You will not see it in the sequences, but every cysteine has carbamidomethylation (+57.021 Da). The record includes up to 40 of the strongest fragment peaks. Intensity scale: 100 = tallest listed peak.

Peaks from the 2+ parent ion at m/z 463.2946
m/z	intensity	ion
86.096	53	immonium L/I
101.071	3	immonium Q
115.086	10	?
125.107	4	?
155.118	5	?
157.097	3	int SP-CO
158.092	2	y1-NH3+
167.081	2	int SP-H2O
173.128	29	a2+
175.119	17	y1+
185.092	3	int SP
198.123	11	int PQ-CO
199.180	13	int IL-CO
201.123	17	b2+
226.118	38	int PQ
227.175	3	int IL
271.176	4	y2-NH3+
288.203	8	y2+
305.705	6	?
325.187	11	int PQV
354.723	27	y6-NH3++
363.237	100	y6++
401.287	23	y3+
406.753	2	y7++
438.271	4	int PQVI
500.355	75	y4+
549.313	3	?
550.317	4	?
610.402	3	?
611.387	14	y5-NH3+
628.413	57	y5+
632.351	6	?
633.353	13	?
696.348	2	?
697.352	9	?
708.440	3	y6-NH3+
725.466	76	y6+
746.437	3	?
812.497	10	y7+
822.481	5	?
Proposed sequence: LSPQVILR
Confidence: 99%
PTMs: none | Precursor error: -1.1 ppm | Cleavages seen: 7 of 7 | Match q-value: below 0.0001 | Measured neutral mass: 924.575 Da

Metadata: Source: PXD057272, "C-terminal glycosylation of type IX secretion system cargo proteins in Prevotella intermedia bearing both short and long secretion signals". Species: Prevotella intermedia ATCC 25611 = DSM 20706. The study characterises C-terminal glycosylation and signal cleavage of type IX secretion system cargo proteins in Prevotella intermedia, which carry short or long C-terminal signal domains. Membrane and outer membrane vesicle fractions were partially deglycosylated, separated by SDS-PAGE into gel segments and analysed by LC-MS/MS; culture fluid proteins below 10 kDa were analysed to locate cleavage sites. Sample details: strain: ATCC 25611; medium: brain-heart infusion and tryptic soy broth with hemin, vitamin K and cysteine; time: 24 h growth. Digestion of the proteins employed trypsin. Measured on Orbitrap Fusion Lumos.